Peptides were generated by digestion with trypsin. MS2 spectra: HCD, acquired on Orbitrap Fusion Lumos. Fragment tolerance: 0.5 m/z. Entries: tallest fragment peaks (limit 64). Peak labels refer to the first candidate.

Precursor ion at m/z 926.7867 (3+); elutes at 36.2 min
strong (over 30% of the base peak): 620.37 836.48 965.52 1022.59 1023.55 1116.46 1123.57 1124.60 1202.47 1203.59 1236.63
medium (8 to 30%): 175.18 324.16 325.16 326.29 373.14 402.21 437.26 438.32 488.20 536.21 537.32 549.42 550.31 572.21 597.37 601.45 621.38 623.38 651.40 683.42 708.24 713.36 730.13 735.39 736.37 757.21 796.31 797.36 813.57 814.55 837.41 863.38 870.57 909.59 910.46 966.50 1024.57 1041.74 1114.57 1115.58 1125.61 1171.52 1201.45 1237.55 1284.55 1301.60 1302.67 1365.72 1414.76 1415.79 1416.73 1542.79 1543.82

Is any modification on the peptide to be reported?
None.

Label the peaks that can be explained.
mz,ion
175.18,y1
402.21,y3
549.42,y4
620.37,y5
621.38,y5 isotope
683.42,y12(2+) or b6-NH3
735.39,y6
813.57,b7
836.48,y7
837.41,y7 isotope
909.59,b8-NH3
965.52,y8
966.50,y8 isotope
1022.59,y9 or b18(2+)
1041.74,b9
1115.58,b20(2+)
1123.57,y10
1124.60,y10 isotope
1236.63,y11
1237.55,y11 isotope
1284.55,b11
1365.72,y12
1542.79,b13
1543.82,b13 isotope

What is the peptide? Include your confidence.
IKNNETLLDENEELTGETDAFLNR, 0.99

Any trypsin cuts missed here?
Yes, 1; the enzyme did not cut after K2.

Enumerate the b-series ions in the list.
b7, b9, b11, b13 and b20.

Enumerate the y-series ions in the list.
y1, y3, y4, y5, y6, y7, y8, y10, y11 and y12.